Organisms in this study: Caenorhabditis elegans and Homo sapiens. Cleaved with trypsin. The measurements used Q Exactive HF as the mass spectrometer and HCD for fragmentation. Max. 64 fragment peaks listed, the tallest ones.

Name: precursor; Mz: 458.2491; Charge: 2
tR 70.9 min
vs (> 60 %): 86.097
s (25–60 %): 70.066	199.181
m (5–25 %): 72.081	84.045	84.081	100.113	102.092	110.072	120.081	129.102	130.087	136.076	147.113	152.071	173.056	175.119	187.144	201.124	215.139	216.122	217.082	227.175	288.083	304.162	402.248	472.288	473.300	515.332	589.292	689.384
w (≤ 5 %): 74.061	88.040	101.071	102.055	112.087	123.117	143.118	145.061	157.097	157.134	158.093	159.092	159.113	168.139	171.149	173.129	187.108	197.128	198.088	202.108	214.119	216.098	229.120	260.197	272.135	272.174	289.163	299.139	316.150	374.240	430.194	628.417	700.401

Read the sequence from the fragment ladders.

The precursor ion at m/z 458.2491 carries charge 2+, so its neutral mass is 914.484 Da.

y series, reading in from the C-terminus, initial value water plus a proton (19.018):
y1 175.119: +156.101 = R
y2 289.163: +114.044 = N
y3 402.248: +113.085 = L/I
y4 515.332: +113.084 = L/I
y5 628.417: +113.085 = L/I
Step from the final y ion to the whole peptide (MH+): 287.07 = a gap that this step does not resolve

Here is the b series, read from the N-terminus and starting from a proton (1.007):
b2 173.056: +172.049 = tentatively D + G, order unknown
b3 288.083: +115.027 = D

So far the sequence reads (172.049 Da)DLLLNR, with masses in place of the unread parts. Any L could be I.

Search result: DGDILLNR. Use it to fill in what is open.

Gap 172.049 -> DG (172.048)
Peptide mass: 914.482 Da (calculated).

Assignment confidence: 99%
Annotation:
imm(L/I)	86.097
y4	515.332
y1	175.119
b3	288.083
y3	402.248
b2	173.056
y5	628.417
a2	145.061
y2-NH3	272.135
imm(R-NH3)	112.087
a1	88.040
y2	289.163
y1-NH3	158.093